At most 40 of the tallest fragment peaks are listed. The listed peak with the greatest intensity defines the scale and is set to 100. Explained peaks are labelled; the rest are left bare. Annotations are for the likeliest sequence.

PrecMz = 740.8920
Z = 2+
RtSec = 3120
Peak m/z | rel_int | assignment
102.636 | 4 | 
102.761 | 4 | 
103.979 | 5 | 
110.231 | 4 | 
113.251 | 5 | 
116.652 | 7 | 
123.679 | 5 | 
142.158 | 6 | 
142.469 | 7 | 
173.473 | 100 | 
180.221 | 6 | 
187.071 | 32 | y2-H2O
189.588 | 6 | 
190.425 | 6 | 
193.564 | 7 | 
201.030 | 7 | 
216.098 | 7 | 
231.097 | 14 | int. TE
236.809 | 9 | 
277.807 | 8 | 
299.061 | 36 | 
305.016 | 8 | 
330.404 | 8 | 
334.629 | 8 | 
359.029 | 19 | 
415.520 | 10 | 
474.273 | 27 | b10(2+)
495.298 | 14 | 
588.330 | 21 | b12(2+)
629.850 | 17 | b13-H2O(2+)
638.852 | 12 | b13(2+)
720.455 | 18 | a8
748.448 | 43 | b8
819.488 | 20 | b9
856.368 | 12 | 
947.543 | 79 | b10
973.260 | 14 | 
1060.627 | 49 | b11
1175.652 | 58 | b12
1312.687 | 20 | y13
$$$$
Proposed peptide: APGPGRLVAQLDTEG, probability 0.99
Modified residues: none | Chemical formula: C63H105N19O22 | Calculated mass: 1479.7682 Da | Share of listed intensity explained: 55% | Protein match: Immunoglobulin superfamily member 8 (IGSF8, Q969P0) | Protein positions: 352-366 | Precursor neutral mass: 1479.769 Da | Order not shown by the fragments: A1-P2, G3-V8, E14-G15

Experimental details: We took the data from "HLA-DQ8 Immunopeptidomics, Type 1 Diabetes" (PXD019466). This sample is of Homo sapiens origin. Sample conditions: material: B lymphoblastoid cells (EBV-transformed), HLA-DQ8 immunopurified peptides; extract: anti-HLA-DQ immunoaffinity, acid elution. Data were acquired on peptides that had not been treated with a protease. Spectra were acquired on Orbitrap Fusion.